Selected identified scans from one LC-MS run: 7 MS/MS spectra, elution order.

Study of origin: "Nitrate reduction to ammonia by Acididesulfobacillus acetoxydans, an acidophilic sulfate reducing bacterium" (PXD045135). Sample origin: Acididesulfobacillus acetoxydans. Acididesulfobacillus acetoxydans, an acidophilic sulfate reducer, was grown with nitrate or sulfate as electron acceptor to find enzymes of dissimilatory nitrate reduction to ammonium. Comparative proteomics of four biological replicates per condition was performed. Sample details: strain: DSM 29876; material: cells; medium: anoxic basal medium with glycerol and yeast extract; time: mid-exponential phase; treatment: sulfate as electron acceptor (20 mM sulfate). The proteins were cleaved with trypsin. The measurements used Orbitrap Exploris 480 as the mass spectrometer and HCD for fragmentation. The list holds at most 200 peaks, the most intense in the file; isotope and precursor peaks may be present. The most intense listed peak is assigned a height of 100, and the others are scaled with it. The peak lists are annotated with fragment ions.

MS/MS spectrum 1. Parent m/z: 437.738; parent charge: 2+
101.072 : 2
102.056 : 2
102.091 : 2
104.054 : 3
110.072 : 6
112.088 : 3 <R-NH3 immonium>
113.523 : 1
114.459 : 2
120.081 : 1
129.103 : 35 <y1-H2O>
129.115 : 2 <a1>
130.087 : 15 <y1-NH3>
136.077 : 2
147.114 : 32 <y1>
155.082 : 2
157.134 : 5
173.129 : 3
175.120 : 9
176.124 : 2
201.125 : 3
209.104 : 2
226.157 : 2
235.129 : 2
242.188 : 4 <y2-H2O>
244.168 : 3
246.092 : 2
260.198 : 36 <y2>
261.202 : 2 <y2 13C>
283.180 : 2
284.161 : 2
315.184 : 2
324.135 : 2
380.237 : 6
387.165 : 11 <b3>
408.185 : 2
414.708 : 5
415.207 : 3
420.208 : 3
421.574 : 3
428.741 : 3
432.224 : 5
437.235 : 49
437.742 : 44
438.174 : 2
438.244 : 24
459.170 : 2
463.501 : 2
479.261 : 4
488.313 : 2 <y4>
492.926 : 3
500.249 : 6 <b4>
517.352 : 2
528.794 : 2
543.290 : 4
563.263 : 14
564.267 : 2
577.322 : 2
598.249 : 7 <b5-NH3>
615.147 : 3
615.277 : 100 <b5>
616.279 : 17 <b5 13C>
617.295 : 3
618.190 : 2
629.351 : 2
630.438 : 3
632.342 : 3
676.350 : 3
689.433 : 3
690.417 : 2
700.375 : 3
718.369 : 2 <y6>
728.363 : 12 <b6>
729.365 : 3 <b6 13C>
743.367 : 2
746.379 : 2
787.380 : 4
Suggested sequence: RDDLDLK (0.95)
Formula: C36H63N11O14; Monoisotopic mass: 873.4556 Da; Intensity explained: 51%

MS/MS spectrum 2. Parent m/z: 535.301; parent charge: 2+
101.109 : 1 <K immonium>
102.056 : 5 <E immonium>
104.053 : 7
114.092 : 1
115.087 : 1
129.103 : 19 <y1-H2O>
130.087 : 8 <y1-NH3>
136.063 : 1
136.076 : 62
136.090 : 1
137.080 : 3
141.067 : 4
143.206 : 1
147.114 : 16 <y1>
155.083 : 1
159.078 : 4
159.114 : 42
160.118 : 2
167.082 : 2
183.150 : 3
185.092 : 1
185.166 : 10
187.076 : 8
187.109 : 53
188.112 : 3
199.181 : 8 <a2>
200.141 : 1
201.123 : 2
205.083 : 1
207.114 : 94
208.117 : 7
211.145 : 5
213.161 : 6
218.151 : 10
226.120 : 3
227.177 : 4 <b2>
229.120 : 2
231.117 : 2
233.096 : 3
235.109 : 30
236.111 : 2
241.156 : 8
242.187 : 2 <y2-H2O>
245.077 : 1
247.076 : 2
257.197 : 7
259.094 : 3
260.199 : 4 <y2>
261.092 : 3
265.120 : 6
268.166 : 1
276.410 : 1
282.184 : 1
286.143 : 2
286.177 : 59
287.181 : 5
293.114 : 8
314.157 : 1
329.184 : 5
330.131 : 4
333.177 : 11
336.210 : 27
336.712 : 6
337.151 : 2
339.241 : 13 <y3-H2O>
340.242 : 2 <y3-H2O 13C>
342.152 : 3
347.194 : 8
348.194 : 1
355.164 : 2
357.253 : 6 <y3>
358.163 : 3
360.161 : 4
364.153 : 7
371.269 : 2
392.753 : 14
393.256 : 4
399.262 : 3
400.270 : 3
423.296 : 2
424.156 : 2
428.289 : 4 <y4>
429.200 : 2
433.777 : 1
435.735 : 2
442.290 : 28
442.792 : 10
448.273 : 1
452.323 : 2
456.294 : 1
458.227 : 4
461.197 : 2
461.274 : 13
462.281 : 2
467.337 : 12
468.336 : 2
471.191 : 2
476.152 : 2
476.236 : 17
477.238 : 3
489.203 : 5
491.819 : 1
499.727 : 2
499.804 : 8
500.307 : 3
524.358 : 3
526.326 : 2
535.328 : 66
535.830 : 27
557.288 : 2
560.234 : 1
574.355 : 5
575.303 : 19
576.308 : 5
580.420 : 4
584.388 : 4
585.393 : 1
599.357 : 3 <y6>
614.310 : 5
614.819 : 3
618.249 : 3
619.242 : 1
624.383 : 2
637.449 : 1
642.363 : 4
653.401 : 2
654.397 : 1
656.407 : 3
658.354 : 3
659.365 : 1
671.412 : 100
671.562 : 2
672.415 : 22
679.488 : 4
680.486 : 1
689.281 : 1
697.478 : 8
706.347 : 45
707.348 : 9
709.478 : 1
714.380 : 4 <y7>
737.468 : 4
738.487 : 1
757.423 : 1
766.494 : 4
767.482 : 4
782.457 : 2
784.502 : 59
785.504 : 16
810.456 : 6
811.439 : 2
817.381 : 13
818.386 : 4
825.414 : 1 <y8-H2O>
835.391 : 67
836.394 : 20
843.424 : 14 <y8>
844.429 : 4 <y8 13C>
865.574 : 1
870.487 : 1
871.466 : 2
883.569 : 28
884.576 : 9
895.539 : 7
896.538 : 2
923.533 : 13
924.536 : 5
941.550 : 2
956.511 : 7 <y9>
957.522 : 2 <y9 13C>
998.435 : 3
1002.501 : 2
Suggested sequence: ILEDNGAPIK (0.90)
Formula: C47H80N12O16; Monoisotopic mass: 1068.5815 Da; Intensity explained: 8%
Likely also present: SVVLPLKKGE, 2+, precursor 535.34. Ions: b2 at 187.109; y2 at 205.083; b3 at 286.177; y3 at 333.177; b4 at 399.262; y4 at 461.274; y5 at 574.355; y6 at 671.412; y7 at 784.502; y8 at 883.569

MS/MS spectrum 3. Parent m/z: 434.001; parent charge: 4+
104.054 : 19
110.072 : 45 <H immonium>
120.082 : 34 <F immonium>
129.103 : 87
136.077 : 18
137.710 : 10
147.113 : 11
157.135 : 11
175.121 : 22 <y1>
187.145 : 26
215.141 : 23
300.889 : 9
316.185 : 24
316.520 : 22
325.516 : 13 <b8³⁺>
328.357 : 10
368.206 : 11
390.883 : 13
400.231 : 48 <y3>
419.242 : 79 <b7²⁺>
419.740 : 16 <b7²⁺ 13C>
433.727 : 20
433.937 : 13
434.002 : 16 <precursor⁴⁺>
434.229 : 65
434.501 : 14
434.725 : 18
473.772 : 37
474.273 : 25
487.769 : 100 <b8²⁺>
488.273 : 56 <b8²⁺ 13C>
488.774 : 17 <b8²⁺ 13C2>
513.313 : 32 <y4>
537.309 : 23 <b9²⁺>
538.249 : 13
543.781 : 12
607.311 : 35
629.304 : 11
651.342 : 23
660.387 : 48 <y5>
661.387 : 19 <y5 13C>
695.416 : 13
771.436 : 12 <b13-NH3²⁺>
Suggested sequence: RRVPEAQHVFLPQR (0.90)
Formula: C77H125N27O19; Monoisotopic mass: 1731.9645 Da; Intensity explained: 49%

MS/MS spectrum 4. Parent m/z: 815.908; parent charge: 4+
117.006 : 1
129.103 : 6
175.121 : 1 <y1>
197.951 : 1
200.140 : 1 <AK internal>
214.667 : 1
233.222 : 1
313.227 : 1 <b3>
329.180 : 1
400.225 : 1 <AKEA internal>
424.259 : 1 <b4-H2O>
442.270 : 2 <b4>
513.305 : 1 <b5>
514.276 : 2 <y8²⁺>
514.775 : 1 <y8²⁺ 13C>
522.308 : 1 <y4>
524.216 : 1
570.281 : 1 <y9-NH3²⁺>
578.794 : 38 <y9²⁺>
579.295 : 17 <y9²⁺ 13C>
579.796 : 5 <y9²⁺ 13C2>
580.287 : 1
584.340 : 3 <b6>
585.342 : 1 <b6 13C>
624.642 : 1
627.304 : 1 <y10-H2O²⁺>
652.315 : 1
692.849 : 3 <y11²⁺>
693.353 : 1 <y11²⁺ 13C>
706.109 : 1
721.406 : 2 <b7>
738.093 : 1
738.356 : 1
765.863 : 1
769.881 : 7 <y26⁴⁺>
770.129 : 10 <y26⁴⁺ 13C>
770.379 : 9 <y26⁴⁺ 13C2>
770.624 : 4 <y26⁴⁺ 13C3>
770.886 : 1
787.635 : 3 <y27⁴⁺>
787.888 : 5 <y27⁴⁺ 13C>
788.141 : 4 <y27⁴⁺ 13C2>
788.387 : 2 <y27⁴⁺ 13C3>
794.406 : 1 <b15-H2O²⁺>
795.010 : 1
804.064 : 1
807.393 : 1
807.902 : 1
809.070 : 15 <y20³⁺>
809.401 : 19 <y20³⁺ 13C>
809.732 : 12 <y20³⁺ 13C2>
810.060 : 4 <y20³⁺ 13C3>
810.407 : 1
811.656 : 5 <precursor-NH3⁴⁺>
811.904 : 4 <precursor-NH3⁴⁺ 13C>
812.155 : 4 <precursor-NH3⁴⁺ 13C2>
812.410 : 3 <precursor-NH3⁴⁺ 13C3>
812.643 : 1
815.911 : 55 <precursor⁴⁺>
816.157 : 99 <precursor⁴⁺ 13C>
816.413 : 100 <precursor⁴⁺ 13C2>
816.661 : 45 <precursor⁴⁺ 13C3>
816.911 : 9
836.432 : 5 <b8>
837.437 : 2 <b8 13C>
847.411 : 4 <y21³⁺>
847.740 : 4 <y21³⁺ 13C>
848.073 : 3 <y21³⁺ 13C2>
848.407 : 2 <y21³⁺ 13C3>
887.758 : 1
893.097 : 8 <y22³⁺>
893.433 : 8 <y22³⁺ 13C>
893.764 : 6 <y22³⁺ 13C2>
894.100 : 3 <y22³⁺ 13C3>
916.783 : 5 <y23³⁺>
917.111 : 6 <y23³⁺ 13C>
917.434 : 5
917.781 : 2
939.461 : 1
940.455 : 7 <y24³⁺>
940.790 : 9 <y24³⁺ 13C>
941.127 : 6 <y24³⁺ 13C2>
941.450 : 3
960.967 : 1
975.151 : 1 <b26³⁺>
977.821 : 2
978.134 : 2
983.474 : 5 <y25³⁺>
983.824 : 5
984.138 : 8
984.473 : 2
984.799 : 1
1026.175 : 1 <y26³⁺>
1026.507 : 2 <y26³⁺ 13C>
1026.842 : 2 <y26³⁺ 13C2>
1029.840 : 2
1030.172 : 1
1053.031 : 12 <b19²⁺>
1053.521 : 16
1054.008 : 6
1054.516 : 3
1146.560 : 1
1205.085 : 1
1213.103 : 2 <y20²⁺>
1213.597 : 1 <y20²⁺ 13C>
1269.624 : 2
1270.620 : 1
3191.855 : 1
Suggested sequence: LAKEAAHDPQTVENTRDIDERGYEAIYR (0.90)
Formula: C139H218N42O49; Monoisotopic mass: 3259.5858 Da; Intensity explained: 85%

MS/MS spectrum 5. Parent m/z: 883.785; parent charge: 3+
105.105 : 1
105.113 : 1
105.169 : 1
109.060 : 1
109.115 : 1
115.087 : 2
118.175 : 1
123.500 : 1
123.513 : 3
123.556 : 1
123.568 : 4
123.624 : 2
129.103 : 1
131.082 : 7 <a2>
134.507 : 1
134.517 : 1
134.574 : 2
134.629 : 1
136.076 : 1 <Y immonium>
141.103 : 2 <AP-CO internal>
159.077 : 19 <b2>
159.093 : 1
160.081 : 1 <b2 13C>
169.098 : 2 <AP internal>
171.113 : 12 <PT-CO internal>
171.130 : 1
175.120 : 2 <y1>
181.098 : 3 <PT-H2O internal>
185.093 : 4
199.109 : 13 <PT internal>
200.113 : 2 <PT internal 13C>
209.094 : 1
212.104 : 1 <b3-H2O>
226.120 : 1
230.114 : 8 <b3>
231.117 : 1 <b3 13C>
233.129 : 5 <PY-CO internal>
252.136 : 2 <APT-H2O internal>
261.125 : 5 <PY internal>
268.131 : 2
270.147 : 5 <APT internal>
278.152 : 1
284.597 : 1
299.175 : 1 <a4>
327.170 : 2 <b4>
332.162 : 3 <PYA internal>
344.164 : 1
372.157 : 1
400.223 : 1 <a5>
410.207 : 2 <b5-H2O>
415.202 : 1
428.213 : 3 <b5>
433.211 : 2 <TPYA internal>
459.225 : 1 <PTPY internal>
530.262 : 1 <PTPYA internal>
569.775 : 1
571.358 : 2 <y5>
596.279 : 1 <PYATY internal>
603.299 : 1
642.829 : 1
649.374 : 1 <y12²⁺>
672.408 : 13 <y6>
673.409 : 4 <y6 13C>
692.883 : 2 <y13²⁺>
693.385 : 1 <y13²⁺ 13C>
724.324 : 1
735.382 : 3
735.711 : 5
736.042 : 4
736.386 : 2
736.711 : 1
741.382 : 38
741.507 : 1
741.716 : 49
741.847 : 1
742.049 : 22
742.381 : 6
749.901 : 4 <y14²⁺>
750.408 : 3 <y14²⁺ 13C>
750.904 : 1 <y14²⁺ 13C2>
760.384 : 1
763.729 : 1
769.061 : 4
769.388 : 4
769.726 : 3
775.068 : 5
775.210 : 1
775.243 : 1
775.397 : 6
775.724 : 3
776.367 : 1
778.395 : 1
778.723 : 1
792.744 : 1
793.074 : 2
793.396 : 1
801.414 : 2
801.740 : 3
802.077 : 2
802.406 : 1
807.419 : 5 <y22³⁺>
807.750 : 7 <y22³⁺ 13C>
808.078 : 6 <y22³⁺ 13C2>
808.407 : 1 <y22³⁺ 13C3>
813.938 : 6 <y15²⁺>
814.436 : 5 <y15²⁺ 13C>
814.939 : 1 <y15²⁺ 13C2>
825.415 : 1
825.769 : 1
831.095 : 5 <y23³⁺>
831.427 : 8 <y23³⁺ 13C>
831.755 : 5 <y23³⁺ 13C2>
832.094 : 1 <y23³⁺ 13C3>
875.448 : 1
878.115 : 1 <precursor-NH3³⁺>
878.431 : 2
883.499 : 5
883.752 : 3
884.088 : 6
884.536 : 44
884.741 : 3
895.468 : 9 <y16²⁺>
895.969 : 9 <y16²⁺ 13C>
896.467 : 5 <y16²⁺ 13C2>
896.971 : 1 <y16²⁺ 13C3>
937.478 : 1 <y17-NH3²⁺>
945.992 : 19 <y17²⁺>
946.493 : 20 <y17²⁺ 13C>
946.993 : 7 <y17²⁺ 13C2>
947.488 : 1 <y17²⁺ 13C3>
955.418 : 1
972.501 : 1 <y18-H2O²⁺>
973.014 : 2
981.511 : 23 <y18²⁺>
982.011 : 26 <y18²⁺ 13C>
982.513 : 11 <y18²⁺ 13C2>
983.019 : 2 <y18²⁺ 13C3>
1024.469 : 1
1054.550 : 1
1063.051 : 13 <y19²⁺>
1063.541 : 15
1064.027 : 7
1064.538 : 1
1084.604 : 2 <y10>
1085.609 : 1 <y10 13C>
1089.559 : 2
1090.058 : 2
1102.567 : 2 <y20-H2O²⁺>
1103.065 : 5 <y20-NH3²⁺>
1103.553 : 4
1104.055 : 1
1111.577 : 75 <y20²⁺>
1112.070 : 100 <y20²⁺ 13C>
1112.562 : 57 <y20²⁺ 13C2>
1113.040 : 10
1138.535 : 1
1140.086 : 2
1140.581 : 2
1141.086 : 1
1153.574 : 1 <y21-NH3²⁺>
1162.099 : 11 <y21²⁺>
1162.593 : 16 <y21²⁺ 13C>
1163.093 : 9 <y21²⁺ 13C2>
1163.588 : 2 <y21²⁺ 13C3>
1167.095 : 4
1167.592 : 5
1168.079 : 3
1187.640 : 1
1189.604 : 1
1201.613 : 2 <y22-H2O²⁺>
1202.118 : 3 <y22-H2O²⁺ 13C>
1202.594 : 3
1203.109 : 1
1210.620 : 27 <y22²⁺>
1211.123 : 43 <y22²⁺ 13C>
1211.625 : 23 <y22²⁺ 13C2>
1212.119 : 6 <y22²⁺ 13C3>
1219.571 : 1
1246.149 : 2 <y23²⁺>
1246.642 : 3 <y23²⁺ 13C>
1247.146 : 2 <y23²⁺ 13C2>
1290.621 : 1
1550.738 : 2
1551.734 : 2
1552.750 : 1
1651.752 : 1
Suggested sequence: SAAPTPYATYQNSGRPLSDTPVSLR (0.99)
Formula: C115H181N33O39; Monoisotopic mass: 2648.3194 Da; Intensity explained: 67%

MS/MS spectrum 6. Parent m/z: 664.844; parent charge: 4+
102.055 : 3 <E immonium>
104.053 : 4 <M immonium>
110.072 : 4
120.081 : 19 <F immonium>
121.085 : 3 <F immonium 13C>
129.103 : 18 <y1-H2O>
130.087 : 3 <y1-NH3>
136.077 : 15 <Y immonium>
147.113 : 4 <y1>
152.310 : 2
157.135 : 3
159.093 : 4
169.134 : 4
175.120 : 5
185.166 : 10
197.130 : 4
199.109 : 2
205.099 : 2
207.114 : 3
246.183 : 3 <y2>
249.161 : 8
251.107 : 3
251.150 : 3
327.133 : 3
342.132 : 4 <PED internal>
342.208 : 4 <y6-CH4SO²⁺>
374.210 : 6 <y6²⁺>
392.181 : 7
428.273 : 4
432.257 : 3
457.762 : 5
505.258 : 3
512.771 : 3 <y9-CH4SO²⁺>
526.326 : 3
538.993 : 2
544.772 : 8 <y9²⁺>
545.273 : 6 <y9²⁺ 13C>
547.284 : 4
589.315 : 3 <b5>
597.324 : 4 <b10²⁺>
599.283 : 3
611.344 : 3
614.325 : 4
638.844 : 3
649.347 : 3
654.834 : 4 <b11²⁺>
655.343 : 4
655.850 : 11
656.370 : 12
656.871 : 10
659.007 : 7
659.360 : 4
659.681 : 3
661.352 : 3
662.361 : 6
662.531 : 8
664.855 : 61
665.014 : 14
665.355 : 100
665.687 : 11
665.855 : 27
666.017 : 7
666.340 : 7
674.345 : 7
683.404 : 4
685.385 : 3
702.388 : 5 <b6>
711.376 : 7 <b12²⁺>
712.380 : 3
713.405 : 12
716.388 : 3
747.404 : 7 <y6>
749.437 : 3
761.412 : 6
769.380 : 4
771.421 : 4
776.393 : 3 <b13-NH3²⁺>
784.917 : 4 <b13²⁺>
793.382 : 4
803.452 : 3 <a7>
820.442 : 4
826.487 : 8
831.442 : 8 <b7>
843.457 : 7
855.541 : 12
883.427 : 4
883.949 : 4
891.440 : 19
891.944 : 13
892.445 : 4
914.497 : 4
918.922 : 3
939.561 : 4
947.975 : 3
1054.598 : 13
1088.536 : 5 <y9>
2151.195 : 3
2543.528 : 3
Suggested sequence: TRSPFLEKYADLFPEDPM[+15.9949]KEVK (0.90)
Formula: C121H186N28O37S; Monoisotopic mass: 2655.3254 Da; Intensity explained: 21%

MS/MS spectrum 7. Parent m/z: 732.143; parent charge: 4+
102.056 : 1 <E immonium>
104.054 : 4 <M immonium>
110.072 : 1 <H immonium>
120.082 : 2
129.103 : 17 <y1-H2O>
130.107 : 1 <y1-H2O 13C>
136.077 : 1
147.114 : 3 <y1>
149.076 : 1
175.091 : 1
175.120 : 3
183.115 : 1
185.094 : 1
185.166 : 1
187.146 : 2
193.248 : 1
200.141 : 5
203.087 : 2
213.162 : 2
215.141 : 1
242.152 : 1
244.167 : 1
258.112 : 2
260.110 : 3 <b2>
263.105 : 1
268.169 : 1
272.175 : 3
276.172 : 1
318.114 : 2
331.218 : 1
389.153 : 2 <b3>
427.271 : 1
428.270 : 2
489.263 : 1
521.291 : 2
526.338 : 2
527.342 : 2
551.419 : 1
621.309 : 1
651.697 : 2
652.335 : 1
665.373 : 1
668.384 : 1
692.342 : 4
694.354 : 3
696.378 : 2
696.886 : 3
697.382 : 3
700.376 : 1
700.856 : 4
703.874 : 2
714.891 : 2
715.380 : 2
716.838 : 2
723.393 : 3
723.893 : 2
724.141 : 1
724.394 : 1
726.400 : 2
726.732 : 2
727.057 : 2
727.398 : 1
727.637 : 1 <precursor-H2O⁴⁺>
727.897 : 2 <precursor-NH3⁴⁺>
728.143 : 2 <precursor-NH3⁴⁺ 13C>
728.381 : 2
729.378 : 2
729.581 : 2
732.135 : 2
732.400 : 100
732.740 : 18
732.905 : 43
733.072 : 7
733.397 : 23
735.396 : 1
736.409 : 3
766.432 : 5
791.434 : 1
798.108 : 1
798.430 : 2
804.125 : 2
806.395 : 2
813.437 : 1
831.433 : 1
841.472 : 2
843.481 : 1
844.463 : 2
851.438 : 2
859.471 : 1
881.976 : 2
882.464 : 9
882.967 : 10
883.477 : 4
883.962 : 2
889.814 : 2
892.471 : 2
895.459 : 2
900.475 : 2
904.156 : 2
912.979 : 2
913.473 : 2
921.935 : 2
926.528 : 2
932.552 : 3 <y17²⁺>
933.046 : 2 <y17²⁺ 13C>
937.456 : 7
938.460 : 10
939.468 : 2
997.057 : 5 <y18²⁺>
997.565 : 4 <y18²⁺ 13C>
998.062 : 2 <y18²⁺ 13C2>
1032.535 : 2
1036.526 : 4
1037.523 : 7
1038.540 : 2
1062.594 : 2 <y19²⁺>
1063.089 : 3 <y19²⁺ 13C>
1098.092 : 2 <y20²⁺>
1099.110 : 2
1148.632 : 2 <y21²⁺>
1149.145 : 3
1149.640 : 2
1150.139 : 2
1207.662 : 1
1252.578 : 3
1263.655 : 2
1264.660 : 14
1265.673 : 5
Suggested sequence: MQEQITAMELQNLREAIAAHTLSAKK (0.90)
Formula: C124H213N37O40S2; Monoisotopic mass: 2924.5212 Da; Intensity explained: 12%
Likely also present: AKGGLVSDVFGAWR, 2+, precursor 731.90. Ions: y1 at 175.120; b2 at 200.141; b5 at 427.271; y4 at 489.263; b6 at 526.338; y6 at 735.396; y8 at 937.456; y9 at 1036.526; y12 at 1263.655